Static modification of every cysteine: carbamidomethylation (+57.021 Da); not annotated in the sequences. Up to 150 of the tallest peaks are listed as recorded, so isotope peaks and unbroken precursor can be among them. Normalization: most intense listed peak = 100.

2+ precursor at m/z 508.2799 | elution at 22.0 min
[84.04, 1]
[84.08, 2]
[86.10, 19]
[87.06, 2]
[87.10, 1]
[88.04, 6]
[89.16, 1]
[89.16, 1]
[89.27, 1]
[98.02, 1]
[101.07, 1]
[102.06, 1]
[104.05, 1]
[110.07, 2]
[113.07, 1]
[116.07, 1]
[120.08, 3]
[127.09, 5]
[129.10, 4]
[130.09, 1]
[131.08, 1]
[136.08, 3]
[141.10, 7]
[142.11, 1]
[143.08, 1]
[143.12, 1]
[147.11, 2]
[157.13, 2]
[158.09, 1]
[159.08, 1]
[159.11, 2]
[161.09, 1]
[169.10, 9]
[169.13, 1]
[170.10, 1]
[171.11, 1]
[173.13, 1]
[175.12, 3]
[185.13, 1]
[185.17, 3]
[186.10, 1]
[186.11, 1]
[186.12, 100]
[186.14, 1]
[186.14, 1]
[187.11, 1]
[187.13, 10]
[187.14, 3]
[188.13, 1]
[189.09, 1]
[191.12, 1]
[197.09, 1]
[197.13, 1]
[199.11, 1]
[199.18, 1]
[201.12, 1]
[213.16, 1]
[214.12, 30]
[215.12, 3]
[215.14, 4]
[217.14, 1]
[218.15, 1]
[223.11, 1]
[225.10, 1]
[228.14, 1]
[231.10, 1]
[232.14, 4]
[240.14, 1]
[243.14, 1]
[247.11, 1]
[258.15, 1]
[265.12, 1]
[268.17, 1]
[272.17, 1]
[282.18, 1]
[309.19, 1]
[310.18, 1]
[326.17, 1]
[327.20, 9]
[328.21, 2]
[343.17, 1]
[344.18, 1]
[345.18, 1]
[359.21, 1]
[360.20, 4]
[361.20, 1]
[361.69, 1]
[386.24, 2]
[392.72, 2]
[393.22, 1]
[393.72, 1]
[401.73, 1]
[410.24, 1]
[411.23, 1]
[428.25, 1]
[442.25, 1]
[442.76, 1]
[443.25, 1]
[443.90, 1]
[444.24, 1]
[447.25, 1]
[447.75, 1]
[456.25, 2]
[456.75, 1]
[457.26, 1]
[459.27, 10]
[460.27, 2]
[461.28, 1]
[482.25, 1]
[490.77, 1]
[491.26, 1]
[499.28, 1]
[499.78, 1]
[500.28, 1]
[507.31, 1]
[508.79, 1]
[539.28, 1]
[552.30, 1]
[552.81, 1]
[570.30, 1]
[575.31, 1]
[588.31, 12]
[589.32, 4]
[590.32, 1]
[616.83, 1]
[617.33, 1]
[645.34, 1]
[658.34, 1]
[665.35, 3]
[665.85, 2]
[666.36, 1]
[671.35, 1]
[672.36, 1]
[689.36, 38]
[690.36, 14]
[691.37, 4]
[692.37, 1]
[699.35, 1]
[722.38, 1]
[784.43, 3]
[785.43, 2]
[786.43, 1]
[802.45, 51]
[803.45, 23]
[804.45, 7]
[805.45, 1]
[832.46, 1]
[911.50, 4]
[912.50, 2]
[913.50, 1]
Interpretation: NVLTEVQGR (secure)
Formula: C42H74N14O15; Monoisotopic mass: 1014.5458 Da; Precursor mass error: -0.6 ppm; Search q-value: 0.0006; Measured neutral mass: 1014.545 Da
Fragment annotation:
ion	m/z
imm(E-H2O)	84.04
imm(L/I)	86.10
a1	87.06
imm(L/I) isotope	87.10
imm(Q)	101.07
imm(E)	102.06
y1-NH3	158.09
y1	175.12
VL-CO internal	185.17
a2	186.12
LT-CO internal	187.14
b2-NH3	197.09
LT-H2O internal	197.13
VL internal	213.16
b2	214.12
b2 isotope	215.12
LT internal	215.14
VQ internal	228.14
TE internal	231.10
y2	232.14
b3-H2O	309.19
b3-NH3	310.18
LTE-H2O internal	326.17
b3	327.20
b3 isotope	328.21
y3-NH3	343.17
LTE internal	344.18
y6++	345.18
y3	360.20
y3 isotope	361.20
y7-H2O++	392.72
y7-H2O++ isotope	393.22
y7-H2O++ 2nd isotope	393.72
y7++	401.73
b4-H2O	410.24
b4-NH3	411.23
b4	428.25
y8-H2O++	442.25
y8-H2O++ isotope	442.76
VLTE internal	443.25
y4	459.27
y4 isotope	460.27
y4 2nd isotope	461.28
p-H2O++	499.28
b5-H2O	539.28
y5-H2O	570.30
y5	588.31
y5 isotope	589.32
y5 2nd isotope	590.32
y6-H2O	671.35
y6	689.36
y6 isotope	690.36
y6 2nd isotope	691.37
y6 3rd isotope	692.37
y7	802.45
y7 isotope	803.45
y7 2nd isotope	804.45
y7 3rd isotope	805.45

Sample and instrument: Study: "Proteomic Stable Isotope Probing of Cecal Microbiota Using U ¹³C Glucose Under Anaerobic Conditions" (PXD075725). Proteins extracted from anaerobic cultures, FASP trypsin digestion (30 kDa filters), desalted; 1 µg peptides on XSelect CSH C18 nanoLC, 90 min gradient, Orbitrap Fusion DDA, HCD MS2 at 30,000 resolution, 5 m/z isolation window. Sample conditions: organism: mouse cecal microbiota; treatment: 100% U-13C glucose labelling; medium: deoxygenated M9 medium with 0.3 g/L sodium thioglycolate; setting: anaerobic incubation. Digestion protease: trypsin. Instrument: Orbitrap Fusion Lumos; fragmentation: HCD.